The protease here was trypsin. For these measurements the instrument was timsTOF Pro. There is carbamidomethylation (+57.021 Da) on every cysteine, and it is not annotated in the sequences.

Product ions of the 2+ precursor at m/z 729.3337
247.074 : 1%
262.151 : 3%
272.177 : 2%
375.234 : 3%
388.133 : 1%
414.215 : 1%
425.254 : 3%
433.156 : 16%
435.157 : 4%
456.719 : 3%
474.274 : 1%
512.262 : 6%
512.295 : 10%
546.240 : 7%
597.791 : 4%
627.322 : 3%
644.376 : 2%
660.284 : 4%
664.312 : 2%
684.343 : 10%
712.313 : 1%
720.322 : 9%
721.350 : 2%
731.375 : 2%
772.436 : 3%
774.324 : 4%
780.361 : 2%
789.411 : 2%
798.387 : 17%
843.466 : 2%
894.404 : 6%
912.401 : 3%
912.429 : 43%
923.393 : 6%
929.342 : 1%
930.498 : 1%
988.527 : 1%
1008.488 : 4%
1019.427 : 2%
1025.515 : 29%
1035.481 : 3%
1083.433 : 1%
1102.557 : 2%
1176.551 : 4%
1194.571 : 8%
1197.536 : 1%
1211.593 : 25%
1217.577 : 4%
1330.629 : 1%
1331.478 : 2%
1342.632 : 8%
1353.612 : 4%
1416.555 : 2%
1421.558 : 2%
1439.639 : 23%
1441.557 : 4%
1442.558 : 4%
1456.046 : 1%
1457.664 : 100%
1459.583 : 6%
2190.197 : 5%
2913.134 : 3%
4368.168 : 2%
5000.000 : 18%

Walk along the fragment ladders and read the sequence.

Neutral mass 1456.653 Da (precursor m/z 729.3337, 2+).

Starting from water plus a proton (19.018), the y series reads from the C-terminus:
y2 262.151: +243.133 = a gap, perhaps D + K, or R + S
y3 375.234: +113.083 = L/I
y4 512.295: +137.061 = H
y5 627.322: +115.027 = D
y6 684.343: +57.021 = G
y7 798.387: +114.044 = N
y8 912.429: +114.042 = N
y9 1025.515: +113.086 = L/I
y10 1211.593: +186.078 = W
y11 1342.632: +131.039 = M
Mass difference, last y ion to MH+: 115.03 = D

b ladder, starting at 1.007 for a proton, read from the N-terminus:
b2 247.074: +246.067 = a gap, perhaps D + M
b3 433.156: +186.082 = W
b4 546.240: +113.084 = L/I
b5 660.284: +114.044 = N
b6 774.324: +114.040 = N
b? 1083.433: +309.109 = an open gap
Step from the final b ion to the whole peptide (MH+ - H2O): 356.22 = an open gap

Partial sequence: DMWLNNGDHL[gap 243.133]. Read L as L or I.

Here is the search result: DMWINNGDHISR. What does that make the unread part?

SR accounts for the 243.133 gap (calc. 243.133).
The whole peptide comes to 1456.652 Da, against 1456.653 measured.

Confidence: 0.99
Fragment ions: 247.074 b2; 262.151 y2; 375.234 y3; 414.215 int WIN; 433.156 b3; 456.719 y8^2; 512.295 y4; 546.240 b4; 597.791 y10-17^2; 627.322 y5; 660.284 b5; 684.343 y6; 720.322 parent-18^2; 774.324 b6; 798.387 y7; 912.429 y8; 929.342 b8-17; 1008.488 y9-17; 1025.515 y9; 1083.433 b9; 1194.571 y10-17; 1211.593 y10; 1342.632 y11; 1457.664 parent